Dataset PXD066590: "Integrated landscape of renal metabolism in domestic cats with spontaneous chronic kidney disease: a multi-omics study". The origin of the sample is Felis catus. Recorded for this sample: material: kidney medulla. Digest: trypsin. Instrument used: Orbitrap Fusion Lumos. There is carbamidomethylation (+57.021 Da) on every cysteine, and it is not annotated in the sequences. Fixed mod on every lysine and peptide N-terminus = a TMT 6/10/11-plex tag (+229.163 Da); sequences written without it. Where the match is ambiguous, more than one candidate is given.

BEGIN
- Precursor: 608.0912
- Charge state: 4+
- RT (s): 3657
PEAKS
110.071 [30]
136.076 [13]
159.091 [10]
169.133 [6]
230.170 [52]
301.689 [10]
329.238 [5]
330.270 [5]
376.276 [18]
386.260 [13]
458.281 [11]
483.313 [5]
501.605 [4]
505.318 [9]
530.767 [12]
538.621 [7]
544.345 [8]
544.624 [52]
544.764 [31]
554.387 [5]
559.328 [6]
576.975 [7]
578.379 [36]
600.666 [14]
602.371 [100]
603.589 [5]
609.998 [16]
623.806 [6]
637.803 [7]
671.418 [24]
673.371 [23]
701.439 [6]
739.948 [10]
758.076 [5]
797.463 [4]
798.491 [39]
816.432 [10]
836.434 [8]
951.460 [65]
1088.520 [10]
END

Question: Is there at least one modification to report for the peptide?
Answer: No, there is none to report.

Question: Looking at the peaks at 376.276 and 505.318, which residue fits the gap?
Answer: For a gap of 129.042, the match is glutamate (E), with residue mass 129.043.

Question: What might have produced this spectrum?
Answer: VETNYDHWKPVPEK
Match probability: 0.99

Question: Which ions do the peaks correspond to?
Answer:
- 110.071: immonium H
- 136.076: immonium Y
- 159.091: immonium W
- 230.170: intact tag
- 301.689: y3^2+
- 329.238: b1
- 376.276: y1
- 458.281: b2
- 505.318: y2
- 544.345: int. WK
- 544.624: b9^3+
- 544.764: b7^2+
- 554.387: int. KPV
- 559.328: b3
- 576.975: b10^3+
- 578.379: y6^2+
- 602.371: y3
- 603.589: precursor-18^4+
- 609.998: b11^3+
- 637.803: b8^2+
- 671.418: y7^2+
- 673.371: b4
- 701.439: y4
- 739.948: y8^2+
- 797.463: y9^2+
- 798.491: y5
- 816.432: b9^2+
- 836.434: b5
- 951.460: b6
- 1088.520: b7

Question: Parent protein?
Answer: N-acylethanolamine-hydrolyzing acid amidase (NAAA, A0ABI7X3X2), residues 297 to 310.

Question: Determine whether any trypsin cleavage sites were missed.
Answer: None were missed.